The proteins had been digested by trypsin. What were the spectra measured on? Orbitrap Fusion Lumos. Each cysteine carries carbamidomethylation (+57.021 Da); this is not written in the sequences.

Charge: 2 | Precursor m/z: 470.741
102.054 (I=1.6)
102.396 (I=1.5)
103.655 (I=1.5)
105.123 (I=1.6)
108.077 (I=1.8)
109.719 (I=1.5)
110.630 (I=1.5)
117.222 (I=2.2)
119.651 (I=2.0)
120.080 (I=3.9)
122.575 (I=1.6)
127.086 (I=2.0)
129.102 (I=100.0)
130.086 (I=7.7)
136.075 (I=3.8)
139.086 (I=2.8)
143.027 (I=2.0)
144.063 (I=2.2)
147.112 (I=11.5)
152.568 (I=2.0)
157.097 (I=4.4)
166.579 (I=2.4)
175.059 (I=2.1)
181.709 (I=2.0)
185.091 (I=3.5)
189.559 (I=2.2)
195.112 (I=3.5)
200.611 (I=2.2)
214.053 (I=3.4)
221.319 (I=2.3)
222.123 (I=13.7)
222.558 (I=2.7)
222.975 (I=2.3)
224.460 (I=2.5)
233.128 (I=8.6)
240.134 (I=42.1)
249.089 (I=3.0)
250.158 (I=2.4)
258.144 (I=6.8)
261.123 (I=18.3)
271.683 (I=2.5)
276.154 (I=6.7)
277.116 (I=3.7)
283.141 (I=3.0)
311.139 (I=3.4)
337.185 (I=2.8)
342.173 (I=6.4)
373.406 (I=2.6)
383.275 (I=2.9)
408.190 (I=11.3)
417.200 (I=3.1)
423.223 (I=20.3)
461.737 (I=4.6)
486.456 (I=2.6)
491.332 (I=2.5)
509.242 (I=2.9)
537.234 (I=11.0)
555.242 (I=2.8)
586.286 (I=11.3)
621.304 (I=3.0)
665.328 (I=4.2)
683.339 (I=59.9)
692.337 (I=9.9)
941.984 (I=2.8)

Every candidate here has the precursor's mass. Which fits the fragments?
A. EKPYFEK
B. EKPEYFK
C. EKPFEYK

EKPYFEK, listed as A. Per candidate, the matched b and y ions number 8 for A, 5 for B and 5 for C.

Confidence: 99%
Fragment annotation:
- y1-H2O+, 129.10
- y5+, 683.34
- b2-H2O+, 240.13
- y3+, 423.22
- int(PY), 261.12
- y1+, 147.11
- y4+, 586.29
- int(PYF), 408.19
- int(PYFE), 537.23
- int(PY-CO), 233.13
- y1-NH3+, 130.09
- b2+, 258.14
- y2+, 276.15
- y5++, 342.17
- prec-H2O++, 461.74
- b5+, 665.33
- Imm-F, 120.08
- Imm-Y, 136.08
- int(FE), 277.12
- int(YF), 311.14
- b3-H2O+, 337.19
- a1+, 102.05